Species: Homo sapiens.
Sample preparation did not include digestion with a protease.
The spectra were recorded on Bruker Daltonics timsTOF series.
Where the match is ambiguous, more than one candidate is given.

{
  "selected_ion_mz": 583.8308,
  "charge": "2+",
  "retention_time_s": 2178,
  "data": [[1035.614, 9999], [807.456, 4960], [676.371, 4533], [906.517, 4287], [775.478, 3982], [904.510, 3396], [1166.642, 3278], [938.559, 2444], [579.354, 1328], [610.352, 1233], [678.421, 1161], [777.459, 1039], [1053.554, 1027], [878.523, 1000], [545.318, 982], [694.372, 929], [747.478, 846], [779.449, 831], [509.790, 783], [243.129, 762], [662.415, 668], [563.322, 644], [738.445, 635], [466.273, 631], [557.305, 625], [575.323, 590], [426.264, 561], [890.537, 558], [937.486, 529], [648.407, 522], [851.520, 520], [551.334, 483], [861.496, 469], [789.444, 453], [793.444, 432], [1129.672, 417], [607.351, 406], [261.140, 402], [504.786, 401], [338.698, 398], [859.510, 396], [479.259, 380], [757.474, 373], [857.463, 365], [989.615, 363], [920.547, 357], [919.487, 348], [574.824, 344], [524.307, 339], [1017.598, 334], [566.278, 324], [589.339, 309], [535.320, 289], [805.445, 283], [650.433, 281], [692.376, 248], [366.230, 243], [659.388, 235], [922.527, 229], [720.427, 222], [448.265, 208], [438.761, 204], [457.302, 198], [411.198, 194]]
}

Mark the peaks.
261.140 is y2; 610.352 is y5; 738.445 is y6; 851.520 is y7; 426.264 is y7++; 938.559 is y8; 1035.614 is y9; 557.305 is b5; 694.372 is b6; 807.456 is b7; 906.517 is b8; 243.129 is y2-H2O; 720.427 is y6-H2O; 920.547 is y8-H2O; 1017.598 is y9-H2O; 509.790 is y9-NH3++; 411.198 is b4-H2O; 676.371 is b6-H2O; 789.444 is b7-H2O; 779.449 is a7; 878.523 is a8; 574.824 is prec-H2O++; 575.323 is prec-NH3++; 1166.642 is prec; 466.273 is internal-SLKH; 479.259 is internal-HIVE; 563.322 is internal-PSLKH

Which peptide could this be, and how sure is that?
* MPSLKHIVEL	0.99

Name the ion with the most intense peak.
m/z 1035.614 represents y9, namely the last 9 residues (PSLKHIVEL), charge 1+.